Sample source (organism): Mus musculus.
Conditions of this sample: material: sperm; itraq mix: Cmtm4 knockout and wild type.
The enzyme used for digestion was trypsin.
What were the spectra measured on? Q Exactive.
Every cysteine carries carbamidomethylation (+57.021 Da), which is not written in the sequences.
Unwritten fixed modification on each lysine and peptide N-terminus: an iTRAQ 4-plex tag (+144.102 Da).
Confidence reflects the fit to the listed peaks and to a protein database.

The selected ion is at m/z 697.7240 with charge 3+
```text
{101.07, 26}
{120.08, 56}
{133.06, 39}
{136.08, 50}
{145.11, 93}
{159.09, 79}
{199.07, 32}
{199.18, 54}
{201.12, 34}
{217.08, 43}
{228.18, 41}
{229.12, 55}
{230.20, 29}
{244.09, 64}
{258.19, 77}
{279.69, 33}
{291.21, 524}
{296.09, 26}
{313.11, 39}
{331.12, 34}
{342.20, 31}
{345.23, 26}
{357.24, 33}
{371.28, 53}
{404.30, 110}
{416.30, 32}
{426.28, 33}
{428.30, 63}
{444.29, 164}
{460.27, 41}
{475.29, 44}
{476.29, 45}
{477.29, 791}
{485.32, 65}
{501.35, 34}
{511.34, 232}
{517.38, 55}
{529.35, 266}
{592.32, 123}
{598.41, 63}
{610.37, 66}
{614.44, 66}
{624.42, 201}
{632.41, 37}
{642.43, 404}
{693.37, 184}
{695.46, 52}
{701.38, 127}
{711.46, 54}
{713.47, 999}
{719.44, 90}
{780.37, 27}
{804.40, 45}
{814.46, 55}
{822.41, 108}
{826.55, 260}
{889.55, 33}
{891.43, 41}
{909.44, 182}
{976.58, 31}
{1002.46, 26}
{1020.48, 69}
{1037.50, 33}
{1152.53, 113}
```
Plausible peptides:
1) ILGTLALIDQSETDWK - 99%
PTMs: only the fixed ones; Formula: C89[13C]6H155N21[15N]2O29; Theoretical neutral mass: 2090.1503 Da; Mass error: -0.1 ppm; Explained intensity: 78%; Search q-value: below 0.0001; Protein: Inorganic pyrophosphatase 2, mitochondrial (Ppa2, Q91VM9); Residues: 183-198; Organism: Mus musculus; Neutral mass: 2090.150 Da
Labelled peaks: 291.21 = y1; 477.29 = y2; 592.32 = y3; 693.37 = y4; 822.41 = y5; 909.44 = y6; 1037.50 = y7; 1152.53 = y8; 258.19 = b1; 371.28 = b2; 428.30 = b3; 529.35 = b4; 642.43 = b5; 713.47 = b6; 826.55 = b7; 460.27 = y2-NH3; 804.40 = y5-H2O; 891.43 = y6-H2O; 1020.48 = y7-NH3; 511.34 = b4-H2O; 624.42 = b5-H2O; 695.46 = b6-H2O; 230.20 = a1; 501.35 = a4; 614.44 = a5; 199.07 = internal-SE-H2O; 201.12 = internal-ID-CO; 217.08 = internal-SE; 229.12 = internal-ID; 244.09 = internal-DQ; 313.11 = internal-DQS-H2O; 331.12 = internal-DQS; 342.20 = internal-LID; 101.07 = imm Q; 159.09 = imm W; 145.11 = tag ion